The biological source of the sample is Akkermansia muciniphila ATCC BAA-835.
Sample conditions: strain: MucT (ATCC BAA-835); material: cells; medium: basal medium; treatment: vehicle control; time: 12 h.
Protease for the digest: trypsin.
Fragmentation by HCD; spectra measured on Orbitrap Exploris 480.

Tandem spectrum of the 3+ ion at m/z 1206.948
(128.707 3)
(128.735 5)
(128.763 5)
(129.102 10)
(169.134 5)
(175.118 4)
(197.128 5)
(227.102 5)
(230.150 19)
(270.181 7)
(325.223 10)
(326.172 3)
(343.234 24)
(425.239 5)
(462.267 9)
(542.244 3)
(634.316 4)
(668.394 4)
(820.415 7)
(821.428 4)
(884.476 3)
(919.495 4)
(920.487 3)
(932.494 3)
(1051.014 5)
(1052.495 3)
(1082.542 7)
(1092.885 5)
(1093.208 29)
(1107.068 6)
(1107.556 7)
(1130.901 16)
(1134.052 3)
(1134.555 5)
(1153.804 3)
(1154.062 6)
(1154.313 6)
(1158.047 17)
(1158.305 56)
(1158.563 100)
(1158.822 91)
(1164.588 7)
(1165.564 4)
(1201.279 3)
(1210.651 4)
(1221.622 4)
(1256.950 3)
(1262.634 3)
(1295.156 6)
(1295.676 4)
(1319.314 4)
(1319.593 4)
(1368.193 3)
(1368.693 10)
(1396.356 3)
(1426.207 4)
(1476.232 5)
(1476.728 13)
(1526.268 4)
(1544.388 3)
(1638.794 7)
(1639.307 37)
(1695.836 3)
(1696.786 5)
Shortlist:
* TKLPEVTDFFIDLGMSKEEVEKYVSVGDSVTR (prob. 90%)
Mods: none
Formula: C161H256N38O54S
Calculated monoisotopic mass: 3617.8175 Da
Share of listed intensity explained: 23%
Backbone bonds with an ion: 13 of 31
Source protein: Peptidase M42 family protein (Amuc_0867, B2UQG5)
Position in protein: 124-155
Taxon: Akkermansia muciniphila
Neutral mass: 3617.822 Da
Peaks accounted for: y1 175.12, y4 462.27, y6 634.32, y8 820.42, y9 919.50, y10 1082.54, y11 1210.65, y20(2+) 1107.07, y21(2+) 1164.59, y24(2+) 1368.19, y26(2+) 1476.23, y29(2+) 1638.79, b2 230.15, b3 343.23, b6 668.39, b8 884.48, b3-18 325.22, parent-17(3+) 1201.28, y24(2+) M+1 1368.69, y26(2+) M+1 1476.73